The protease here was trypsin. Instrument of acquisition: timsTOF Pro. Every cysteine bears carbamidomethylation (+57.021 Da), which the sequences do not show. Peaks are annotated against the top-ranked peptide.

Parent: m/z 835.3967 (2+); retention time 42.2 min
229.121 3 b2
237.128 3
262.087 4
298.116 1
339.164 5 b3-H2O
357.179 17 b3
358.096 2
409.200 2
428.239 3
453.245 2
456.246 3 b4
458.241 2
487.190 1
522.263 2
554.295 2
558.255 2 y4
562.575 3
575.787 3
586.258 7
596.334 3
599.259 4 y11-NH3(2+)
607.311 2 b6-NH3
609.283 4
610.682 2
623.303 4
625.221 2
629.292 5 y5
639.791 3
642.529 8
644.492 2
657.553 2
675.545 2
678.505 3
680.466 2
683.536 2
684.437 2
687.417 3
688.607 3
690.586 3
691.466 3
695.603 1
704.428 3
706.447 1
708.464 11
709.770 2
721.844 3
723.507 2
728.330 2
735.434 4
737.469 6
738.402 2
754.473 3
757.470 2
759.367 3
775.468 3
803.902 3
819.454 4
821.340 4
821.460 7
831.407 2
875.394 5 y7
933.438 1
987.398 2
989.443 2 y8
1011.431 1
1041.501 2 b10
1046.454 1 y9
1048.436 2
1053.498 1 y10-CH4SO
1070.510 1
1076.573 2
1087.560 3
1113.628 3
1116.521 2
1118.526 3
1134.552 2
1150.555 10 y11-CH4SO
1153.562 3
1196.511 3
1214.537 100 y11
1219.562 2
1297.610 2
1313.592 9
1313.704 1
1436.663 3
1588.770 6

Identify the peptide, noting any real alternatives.
EVQVPAGNM(+15.99)VAM(+15.99)YTK (0.99)

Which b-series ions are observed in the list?
b2, b3, b4 and b10.

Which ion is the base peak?
For m/z 1214.537, the assignment is y11: the last 11 residues (PAGNMVAMYTK), charge 1+.